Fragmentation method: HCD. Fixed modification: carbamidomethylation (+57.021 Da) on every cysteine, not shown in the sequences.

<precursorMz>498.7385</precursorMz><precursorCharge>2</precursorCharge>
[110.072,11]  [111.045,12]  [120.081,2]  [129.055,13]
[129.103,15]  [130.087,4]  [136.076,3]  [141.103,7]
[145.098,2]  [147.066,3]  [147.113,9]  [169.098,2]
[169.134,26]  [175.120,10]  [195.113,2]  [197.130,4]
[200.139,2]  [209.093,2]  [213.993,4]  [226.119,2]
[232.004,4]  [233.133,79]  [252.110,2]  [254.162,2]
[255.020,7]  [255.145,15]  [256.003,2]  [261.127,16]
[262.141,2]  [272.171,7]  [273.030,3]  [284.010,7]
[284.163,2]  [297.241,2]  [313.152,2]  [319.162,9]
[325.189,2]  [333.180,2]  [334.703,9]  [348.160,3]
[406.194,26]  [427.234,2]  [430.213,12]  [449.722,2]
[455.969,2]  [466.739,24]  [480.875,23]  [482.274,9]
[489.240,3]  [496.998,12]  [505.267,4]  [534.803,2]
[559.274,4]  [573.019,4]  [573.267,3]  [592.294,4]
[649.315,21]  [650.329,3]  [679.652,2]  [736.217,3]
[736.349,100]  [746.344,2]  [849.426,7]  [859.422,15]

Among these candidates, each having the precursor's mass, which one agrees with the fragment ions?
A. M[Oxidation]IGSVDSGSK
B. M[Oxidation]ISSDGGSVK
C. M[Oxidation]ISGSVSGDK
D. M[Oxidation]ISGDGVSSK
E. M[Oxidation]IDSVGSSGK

M[Oxidation]ISGSVSGDK, labeled C.

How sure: 0.99
Explained peaks: 129.103 = y1-H2O | 130.087 = y1-NH3 | 147.113 = y1 | 197.130 = b2-CH4SO | 233.133 = a2 | 261.127 = b2 | 262.141 = y2 | 284.163 = b3-CH4SO | 319.162 = y3 | 348.160 = b3 | 406.194 = y4 | 466.739 = precursor-CH4SO²⁺ | 505.267 = y5 | 573.267 = b6-H2O | 592.294 = y6 | 649.315 = y7 | 736.349 = y8 | 849.426 = y9